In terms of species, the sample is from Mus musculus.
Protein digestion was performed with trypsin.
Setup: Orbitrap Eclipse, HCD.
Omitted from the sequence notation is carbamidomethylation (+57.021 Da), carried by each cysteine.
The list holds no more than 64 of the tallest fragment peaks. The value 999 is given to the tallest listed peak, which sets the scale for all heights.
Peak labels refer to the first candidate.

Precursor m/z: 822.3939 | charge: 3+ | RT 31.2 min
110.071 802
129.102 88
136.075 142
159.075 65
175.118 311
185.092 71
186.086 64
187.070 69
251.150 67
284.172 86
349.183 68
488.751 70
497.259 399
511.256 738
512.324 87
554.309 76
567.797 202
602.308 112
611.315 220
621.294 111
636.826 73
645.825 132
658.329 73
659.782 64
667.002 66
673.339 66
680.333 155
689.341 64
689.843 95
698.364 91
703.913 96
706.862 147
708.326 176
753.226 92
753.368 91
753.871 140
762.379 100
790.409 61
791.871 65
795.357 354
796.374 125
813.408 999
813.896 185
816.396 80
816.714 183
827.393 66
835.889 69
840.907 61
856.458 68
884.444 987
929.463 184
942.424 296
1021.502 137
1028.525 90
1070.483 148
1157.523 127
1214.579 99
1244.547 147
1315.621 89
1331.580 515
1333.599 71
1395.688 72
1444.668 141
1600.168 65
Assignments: 175.118: y1+ +R, 349.183: y3+ +SS, 621.294: y6+ +GSQ, 708.326: y7+ +S, 795.357: y8+ +S, 942.424: y9+ +F, 1070.483: y10+ +Q, 1157.523: y11+ +S, 1244.547: y12+ +S, 1331.580: y13+ +S, 1444.668: y14+ +L, 512.324: b4+, 813.408: b7+ +GED, 884.444: b8+ +A, 1021.502: b9+ +H, 511.256: b9++, 567.797: b10++ +L, 611.315: b11++ +S, 1395.688: b13+ +SS, 762.379: b14++ +Q, 796.374: b7-NH3+, 602.308: b11-H2O++, 645.825: b12-H2O++, 689.341: b13-H2O++, 753.368: b14-H2O++, 827.393: b15-NH3++, 816.396: parent-H2O+++, 816.714: parent-NH3+++, 159.075: internal EG-CO, 187.070: internal EG, 251.150: internal HL, 110.071: imm(H), 689.843: b13-H2O++ isotope, 753.871: b14-H2O++ isotope
Shortlist:
1) RLLEGEDAHLSSSQFSSGSQSSR, secure, 99%
Formula: C100H161N33O40
Theoretical neutral mass: 2464.1579 Da
Error: +0.8 ppm
Explained intensity: 73%
Cleavages seen: 14 of 22
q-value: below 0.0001
Residues whose order the peaks leave open: R1-E4, G5-D7, G18-Q20